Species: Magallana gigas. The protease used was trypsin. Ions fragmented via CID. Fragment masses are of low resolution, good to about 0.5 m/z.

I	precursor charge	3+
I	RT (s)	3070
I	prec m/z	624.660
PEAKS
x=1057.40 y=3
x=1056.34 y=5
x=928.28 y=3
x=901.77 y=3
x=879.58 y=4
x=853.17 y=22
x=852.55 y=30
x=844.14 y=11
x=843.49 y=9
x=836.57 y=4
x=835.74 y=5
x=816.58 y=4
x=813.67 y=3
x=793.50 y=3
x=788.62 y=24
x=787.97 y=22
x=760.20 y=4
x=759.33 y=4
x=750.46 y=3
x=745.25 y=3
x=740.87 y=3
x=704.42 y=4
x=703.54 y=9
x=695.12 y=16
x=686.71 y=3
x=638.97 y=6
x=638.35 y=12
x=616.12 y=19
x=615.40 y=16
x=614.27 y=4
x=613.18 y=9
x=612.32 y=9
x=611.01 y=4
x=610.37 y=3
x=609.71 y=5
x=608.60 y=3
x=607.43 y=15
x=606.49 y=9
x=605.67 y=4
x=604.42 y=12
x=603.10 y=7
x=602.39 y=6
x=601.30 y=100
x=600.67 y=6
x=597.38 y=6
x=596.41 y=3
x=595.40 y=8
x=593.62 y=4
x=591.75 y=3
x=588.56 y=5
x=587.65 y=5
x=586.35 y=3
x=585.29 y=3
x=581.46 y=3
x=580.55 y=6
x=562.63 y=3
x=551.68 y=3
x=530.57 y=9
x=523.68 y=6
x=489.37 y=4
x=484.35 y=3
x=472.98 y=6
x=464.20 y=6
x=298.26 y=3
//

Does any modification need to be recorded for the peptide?
No, none to report.

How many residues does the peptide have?
The peptide has 17 residues.

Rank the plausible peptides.
#1 APEGEITDDQLVDTLKK | 0.99

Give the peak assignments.
489.37 is y4; 604.42 is y5; 703.54 is y6; 816.58 is y7; 472.98 is y8^2; 530.57 is y9^2; 638.35 is y11^2; 695.12 is y12^2; 787.97 is y14^2; 852.55 is y15^2; 601.30 is y16^3; 298.26 is b3; 484.35 is b5; 597.38 is b6; 928.28 is b9; 1056.34 is b10; 586.35 is y5-H2O; 843.49 is y15-H2O^2; 704.42 is y6 13C; 1057.40 is b10 13C

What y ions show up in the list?
y4, y5, y6, y7, y8, y9, y11, y12, y14, y15 and y16.

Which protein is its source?
FHA domain-containing protein (A0A8W8KBA0), residues 531 to 547; number of other genes with the same peptide: 2.